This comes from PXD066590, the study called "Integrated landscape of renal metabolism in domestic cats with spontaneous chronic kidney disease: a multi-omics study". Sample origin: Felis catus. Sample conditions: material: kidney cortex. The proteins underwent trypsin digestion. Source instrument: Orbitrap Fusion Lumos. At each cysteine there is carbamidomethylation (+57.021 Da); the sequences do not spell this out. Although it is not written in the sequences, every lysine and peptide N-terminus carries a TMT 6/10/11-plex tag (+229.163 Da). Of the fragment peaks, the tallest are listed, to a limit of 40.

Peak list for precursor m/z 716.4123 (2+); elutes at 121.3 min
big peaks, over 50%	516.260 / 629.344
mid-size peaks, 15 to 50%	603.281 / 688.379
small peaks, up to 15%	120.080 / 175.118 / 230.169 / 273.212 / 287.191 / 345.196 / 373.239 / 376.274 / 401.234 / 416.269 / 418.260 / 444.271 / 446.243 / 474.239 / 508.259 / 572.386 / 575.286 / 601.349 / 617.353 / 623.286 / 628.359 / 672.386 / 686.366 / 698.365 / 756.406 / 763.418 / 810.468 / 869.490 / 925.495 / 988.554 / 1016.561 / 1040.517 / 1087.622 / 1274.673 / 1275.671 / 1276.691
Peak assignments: {"y1": 175.118, "y9": 988.554, "y10": 1087.622, "b1": 345.196, "b6": 756.406, "b7": 869.490, "b8": 1016.561, "immonium F": 120.080, "tag ion": 230.169}
Rank 1: DVPTGGIFQLR
Assignment confidence: probable
Modifications: only the fixed ones
Elemental formula: C62[13C]4H107N16[15N]O18
Precursor error: +1.1 ppm
Intensity explained: 12%
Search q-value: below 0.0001
Protein's organism: Felis catus
Precursor neutral mass: 1430.810 Da
Stretches of unproven order: P3-G6, Q9-L10